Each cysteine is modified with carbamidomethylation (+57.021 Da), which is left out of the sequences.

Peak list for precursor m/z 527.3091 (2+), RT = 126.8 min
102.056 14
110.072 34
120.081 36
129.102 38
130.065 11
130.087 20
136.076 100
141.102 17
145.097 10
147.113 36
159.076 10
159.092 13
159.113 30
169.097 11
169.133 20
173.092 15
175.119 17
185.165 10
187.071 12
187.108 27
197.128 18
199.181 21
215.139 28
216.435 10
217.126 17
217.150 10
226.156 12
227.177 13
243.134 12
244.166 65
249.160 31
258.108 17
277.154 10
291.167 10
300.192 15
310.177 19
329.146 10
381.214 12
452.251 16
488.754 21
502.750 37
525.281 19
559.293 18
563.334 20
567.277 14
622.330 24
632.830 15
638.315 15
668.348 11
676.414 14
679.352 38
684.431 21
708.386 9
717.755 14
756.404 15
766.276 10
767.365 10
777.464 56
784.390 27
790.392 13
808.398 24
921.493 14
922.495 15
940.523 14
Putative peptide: IYTLFLQR
Reliability: very strong
Modified residues: none
Molecular formula: C51H80N12O12
Calculated mass: 1052.6019 Da
Share of listed intensity explained: 23%
Cleavages seen: 5 of 7
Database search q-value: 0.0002
Observed mass: 1052.604 Da
Assigned peaks: 120.081 Imm-F | 136.076 Imm-Y | 175.119 y1 | 249.160 a2 | 277.154 b2 | 563.334 y4 | 676.414 y5 | 777.464 y6 | 940.523 y7
Probably mixed in: NSDRTPLVSVLLEGPPHSGK/4 at m/z 526.54, with 147.113 y1 | 291.167 y3 | 525.281 y5 | 622.330 y6 | 679.352 y7 | 784.390 b7 | 808.398 y8

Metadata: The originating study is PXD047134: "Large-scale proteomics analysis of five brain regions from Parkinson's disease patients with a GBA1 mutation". The biological material was derived from Homo sapiens. Experimental condition: material: brain tissue; clinical group: idiopathic Parkinson's disease. The protease here was trypsin. Instrument and fragmentation method: Q Exactive HF, HCD.